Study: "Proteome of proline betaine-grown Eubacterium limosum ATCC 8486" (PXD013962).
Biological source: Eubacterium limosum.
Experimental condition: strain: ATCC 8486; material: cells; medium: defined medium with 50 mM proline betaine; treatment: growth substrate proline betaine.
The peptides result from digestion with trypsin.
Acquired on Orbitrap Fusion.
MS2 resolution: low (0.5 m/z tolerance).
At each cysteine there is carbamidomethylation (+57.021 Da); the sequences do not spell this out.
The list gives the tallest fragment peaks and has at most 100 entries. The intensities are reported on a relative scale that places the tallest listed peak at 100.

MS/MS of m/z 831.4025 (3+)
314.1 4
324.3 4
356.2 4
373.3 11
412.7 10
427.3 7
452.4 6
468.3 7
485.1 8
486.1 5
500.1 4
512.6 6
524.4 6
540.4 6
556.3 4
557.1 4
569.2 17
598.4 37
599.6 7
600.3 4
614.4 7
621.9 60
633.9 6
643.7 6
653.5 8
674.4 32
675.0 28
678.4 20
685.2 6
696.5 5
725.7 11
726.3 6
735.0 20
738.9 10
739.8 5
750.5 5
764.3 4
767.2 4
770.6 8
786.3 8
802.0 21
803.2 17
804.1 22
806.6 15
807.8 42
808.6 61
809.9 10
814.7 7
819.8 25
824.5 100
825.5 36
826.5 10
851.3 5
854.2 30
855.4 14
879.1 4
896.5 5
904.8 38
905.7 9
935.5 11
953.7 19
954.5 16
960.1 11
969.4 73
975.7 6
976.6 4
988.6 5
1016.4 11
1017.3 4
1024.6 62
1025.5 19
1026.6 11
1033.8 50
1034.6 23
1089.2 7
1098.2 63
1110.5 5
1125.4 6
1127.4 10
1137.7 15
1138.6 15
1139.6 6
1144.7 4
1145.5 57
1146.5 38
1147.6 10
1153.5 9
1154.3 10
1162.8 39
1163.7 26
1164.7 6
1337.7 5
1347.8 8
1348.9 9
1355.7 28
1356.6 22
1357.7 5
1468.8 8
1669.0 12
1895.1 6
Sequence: APEEEETTEEPILAEPEPKPEK [99%]
Mods: none; Molecular formula: C108H170N24O43; Calculated mass: 2491.1854 Da; Share of listed intensity explained: 64%; Bond coverage: 16 of 21
Fragment ions:
mz,ion
373.3,y3
598.4,y5
824.5,y7
412.7,y7++
953.7,y8
1024.6,y9
1137.7,y10
1347.8,y12
674.4,y12++
738.9,y13++
854.2,y15++
904.8,y16++
969.4,y17++
1033.8,y18++
1098.2,y19++
1162.8,y20++
807.8,y21+++
427.3,b4
556.3,b5
685.2,b6
786.3,b7
1016.4,b9
1145.5,b10
621.9,b11++
1355.7,b12
678.4,b12++
1468.8,b13
735.0,b13++
770.6,b14++
356.2,y3-NH3
935.5,y8-H2O
960.1,y17-H2O++
1089.2,y19-H2O++
1127.4,b10-H2O
1337.7,b12-H2O
599.6,y5 13C
825.5,y7 13C
1017.3,b9 13C
1025.5,y9 13C
1146.5,b10 13C
1356.6,b12 13C